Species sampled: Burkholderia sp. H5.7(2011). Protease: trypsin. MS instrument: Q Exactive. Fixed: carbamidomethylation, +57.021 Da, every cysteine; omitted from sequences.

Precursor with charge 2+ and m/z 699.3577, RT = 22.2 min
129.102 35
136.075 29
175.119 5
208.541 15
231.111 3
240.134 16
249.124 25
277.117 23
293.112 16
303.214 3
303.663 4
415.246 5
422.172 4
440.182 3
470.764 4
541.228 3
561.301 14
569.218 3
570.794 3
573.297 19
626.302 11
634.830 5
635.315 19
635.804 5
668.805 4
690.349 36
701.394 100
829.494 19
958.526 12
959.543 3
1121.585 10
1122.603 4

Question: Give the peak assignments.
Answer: 303.214 y2, 701.394 y6, 829.494 y7, 415.246 y7^2+, 958.526 y8, 1121.585 y9, 561.301 y9^2+, 634.830 y10^2+, 277.117 b2, 440.182 b3, 569.218 b4, 626.302 b10^2+, 129.102 y1-H2O, 470.764 y8-H2O^2+, 422.172 b3-H2O, 249.124 a2, 541.228 a4, 690.349 parent-H2O^2+, 293.112 int YE, 136.075 immonium Y

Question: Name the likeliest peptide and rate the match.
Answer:
1. EFYEKPTAERK (0.99)

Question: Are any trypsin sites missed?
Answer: The sequence shows 1: after R10.

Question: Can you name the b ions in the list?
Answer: b2, b3, b4 and b10.

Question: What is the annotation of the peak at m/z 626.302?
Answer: The identity of the m/z 626.302 peak is b10^2+: the first 10 residues (EFYEKPTAER), charge 2+.